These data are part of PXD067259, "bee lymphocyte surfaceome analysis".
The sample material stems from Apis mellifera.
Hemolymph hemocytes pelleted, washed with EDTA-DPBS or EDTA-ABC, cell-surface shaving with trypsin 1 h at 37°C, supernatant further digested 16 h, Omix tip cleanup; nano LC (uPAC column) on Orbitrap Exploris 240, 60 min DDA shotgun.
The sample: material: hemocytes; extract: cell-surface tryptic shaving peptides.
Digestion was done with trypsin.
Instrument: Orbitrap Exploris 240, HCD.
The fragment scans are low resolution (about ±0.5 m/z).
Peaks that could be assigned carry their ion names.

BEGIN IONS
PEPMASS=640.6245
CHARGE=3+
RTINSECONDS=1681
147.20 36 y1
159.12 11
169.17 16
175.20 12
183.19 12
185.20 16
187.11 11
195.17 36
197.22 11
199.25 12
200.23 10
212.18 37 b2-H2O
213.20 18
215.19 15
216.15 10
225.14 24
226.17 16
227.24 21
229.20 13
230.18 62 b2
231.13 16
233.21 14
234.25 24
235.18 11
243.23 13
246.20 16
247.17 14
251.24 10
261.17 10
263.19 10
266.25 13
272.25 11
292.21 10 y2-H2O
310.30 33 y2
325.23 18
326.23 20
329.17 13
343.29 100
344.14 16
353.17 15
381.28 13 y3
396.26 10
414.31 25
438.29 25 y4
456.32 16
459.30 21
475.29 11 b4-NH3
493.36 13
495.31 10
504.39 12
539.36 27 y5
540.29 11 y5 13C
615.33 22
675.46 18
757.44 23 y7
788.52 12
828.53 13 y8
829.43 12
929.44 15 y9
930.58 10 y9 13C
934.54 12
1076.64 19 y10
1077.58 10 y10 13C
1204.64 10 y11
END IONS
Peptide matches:
* TQFDSHQFTASMTGAYK [high, 99%]
Modified residues: none; Formula: C84H122N22O28S; Matched intensity: 32%; Cleavages seen: 11 of 16; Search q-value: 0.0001; Protein: Transmembrane emp24 domain-containing protein 7 (102655603, A0A7M7GR04); Protein positions: 79-95; Organism: Apis mellifera; Measured neutral mass: 1918.852 Da; Order taken from the database: T1-Q2, F3-H6, S11-M12